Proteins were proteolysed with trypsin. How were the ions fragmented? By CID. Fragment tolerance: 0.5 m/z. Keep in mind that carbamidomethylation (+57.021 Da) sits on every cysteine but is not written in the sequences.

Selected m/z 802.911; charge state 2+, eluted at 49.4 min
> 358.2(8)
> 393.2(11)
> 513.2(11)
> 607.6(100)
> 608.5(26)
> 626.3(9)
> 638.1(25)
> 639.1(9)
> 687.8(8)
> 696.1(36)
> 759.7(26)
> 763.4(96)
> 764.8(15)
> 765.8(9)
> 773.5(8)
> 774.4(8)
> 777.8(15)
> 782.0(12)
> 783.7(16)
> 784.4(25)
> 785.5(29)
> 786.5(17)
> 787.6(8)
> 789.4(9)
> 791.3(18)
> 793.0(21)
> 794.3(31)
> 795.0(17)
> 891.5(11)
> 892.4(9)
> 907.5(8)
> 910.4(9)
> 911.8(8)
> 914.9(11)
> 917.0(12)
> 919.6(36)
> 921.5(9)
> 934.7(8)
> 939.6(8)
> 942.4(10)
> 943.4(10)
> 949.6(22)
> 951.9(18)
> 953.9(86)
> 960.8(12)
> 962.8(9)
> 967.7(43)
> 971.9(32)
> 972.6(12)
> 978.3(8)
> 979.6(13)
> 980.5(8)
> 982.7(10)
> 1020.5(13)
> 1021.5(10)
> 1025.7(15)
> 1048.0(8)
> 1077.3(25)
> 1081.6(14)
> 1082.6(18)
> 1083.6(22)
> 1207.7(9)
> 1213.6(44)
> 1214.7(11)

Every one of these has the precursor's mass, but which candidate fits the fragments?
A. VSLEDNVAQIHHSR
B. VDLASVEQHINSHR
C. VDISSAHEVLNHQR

Candidate B, VDLASVEQHINSHR.

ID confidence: confident
Marked peaks:
* 513.2 = y4
* 626.3 = y5
* 696.1 = y12++
* 763.4 = y6
* 794.3 = precursor-H2O++
* 891.5 = y7
* 979.6 = b9
* 980.5 = b9 M+1
* 1020.5 = y8
* 1021.5 = y8 M+1